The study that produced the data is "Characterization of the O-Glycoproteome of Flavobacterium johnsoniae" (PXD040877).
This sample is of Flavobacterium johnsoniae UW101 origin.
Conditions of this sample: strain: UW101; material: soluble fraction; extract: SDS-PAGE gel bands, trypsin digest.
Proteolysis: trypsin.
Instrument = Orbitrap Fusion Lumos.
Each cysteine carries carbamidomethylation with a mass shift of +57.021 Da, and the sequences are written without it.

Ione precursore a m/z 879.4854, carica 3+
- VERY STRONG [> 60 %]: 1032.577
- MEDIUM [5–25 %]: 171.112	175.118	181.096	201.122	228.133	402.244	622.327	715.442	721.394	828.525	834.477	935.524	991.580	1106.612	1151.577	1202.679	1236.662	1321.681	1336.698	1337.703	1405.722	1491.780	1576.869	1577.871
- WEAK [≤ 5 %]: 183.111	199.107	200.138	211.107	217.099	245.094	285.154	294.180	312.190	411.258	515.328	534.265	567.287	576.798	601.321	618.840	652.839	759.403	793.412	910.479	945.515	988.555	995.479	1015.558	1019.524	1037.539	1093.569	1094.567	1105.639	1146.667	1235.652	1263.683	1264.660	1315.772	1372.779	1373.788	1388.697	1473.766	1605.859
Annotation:
mz,ion
175.118,y1 +R
622.327,y5
721.394,y6 +V
834.477,y7 +L
935.524,y8 +T
1032.577,y9 +P
1202.679,y11 +GI
1315.772,y12 +I
1372.779,y13 +G
1037.539,b8
1151.577,b9 +N
1264.660,b10 +L
1321.681,b11 +G
1491.780,b13 +IG
534.265,y4-NH3
1015.558,y9-NH3
211.107,b2-H2O
1019.524,b8-H2O
567.287,b9-H2O^2
1473.766,b13-H2O
201.122,a2
1236.662,a10
171.112,internal LG
181.096,internal PT-H2O
199.107,internal PT
200.138,internal NL-CO
228.133,internal NL
285.154,internal NLG
294.180,internal IPT-H2O
312.190,internal IPT
411.258,internal PTLV
1373.788,y13 13C
Match: EVKDRYFVNLGIGIPTLVANYVR
Match confidence: very strong, 99%
Backbone bonds with an ion: 12 of 22
From protein: Butyryl-CoA:acetate CoA transferase (Fjoh_0887, A5FLJ6)
Location: 14-36
Protein's organism: Flavobacterium johnsoniae
Residues whose order the peaks leave open: E1-V8, A19-V22